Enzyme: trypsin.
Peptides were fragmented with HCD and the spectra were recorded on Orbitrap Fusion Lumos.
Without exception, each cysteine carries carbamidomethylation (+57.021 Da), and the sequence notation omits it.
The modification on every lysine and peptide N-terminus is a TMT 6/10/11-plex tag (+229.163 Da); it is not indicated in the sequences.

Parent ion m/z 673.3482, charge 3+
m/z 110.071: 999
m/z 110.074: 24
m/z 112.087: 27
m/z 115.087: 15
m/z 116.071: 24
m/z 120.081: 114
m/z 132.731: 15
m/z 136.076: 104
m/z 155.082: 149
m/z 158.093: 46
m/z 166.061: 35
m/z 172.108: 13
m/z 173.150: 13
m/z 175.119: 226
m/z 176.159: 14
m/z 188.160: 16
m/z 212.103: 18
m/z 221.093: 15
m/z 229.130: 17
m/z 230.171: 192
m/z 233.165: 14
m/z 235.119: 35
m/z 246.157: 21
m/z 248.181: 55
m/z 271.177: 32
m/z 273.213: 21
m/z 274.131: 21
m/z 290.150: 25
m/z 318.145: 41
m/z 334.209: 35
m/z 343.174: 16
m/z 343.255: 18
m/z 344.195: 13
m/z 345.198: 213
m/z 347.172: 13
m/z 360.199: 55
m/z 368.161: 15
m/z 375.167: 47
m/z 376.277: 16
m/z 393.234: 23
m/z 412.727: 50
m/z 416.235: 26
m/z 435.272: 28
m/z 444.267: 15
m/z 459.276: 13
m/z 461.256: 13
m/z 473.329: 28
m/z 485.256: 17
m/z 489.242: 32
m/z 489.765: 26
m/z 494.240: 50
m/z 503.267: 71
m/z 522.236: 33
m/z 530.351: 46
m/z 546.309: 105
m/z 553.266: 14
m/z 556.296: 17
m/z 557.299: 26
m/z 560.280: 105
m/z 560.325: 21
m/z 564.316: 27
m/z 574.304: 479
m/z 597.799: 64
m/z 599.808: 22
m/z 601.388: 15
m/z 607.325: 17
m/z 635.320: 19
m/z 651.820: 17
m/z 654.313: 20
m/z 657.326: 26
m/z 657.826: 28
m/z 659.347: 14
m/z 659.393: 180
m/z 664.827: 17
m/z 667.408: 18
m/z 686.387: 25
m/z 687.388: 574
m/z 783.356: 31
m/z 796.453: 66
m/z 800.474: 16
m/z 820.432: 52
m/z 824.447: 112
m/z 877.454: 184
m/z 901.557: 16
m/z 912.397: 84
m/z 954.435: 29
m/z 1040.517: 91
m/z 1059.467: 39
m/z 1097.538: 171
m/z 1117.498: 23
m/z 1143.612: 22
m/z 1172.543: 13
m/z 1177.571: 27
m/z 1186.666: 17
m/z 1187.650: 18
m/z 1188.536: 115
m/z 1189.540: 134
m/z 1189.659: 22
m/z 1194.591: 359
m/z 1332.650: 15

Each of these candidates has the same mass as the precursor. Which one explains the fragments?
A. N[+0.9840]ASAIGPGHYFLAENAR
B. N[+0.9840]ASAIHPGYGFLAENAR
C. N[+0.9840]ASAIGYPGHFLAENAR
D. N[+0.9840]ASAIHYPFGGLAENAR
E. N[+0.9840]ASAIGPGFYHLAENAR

Candidate B. Match counts for b and y ions: 13 for A, 21 for B, 13 for C, 15 for D and 11 for E.

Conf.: 99%
Matched peaks: 110.071: Imm-H, 687.388: b5, 574.304: b4, 1194.591: y11, 175.119: y1, 345.198: b1, 230.171: whole tag, 877.454: y8, 659.393: a5, 1097.538: y10, 155.082: internal PG, 120.081: Imm-F, 824.447: b6, 546.309: a4, 560.280: y5, 136.076: Imm-Y, 1040.517: y9, 503.267: b3, 796.453: a6, 597.799: y11^2+, 360.199: y3, 820.432: y7, 412.727: b6^2+, 375.167: internal PGYG, 158.093: y1-NH3, 318.145: internal PGY, 235.119: internal HP, 522.236: internal PGYGF, 489.242: y4, 657.826: y12-H2O^2+ isotope, 112.087: Imm-R-NH3, 1177.571: y11-NH3, 416.235: b2, 657.326: y12-H2O^2+, 489.765: b8^2+, 599.808: b10^2+, 246.157: y2, 635.320: internal PGYGFL, 229.130: y2-NH3, 556.296: b4-H2O, 664.827: b11-NH3^2+, 485.256: b3-H2O, 343.174: y3-NH3, 221.093: internal GY, 368.161: internal YGF, 461.256: b7^2+